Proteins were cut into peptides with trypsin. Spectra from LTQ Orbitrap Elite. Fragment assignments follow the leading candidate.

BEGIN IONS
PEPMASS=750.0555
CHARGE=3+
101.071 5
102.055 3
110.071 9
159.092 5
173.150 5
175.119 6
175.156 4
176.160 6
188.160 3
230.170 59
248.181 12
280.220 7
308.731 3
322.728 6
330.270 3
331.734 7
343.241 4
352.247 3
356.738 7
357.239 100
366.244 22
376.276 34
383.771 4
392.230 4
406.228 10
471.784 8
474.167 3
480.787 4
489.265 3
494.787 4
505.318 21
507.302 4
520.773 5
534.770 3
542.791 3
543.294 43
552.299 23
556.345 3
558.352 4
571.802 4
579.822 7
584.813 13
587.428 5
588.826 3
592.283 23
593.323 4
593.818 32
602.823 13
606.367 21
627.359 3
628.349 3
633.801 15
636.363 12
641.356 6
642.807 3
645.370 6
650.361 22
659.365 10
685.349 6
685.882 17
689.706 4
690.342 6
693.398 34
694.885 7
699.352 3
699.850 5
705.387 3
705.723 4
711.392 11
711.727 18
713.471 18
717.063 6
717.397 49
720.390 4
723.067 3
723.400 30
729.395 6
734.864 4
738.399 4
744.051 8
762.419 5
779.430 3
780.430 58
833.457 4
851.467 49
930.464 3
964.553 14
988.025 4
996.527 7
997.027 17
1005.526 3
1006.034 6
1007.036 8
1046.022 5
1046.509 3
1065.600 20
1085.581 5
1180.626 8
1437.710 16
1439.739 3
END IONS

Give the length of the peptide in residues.
14 residues.

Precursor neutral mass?
Evaluating 3 × (m/z − 1.00728) gives 2247.145 Da.

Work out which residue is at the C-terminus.
Lysine, written K.

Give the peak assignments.
y1+ (376.276), y2+ (505.318), y3+ (606.367), y4+ (693.398), y5+ (780.430), y6+ (851.467), y7+ (964.553), y8+ (1065.600), y9+ (1180.626), y11+ (1437.710), b1+ (587.428), b2++ (322.728), b3++ (406.228), b5++ (534.770), b6++ (592.283), b7++ (642.807), b8++ (699.352), b9++ (734.864), y5-H2O+ (762.419), y6-H2O+ (833.457), b3-H3PO4+ (713.471), b3-H3PO4++ (357.239), b6-H3PO4+ (1085.581), b6-H3PO4++ (543.294), b7-H3PO4++ (593.818), b7-H2O++ (633.801), b8-H3PO4++ (650.361), b8-H2O++ (690.342), b9-H3PO4++ (685.882), b10-H3PO4++ (729.395), precursor-H3PO4+++ (717.397), precursor-H2O+++ (744.051), PC(+57.02)DT internal (474.167), imm. E (102.055), cleaved tag (230.170)

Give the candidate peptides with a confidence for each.
(+229.16)-K(+229.16)GS(+79.97)PC(+57.02)DTLASSTEK(+229.16) - 0.99

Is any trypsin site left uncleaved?
1, located after K1.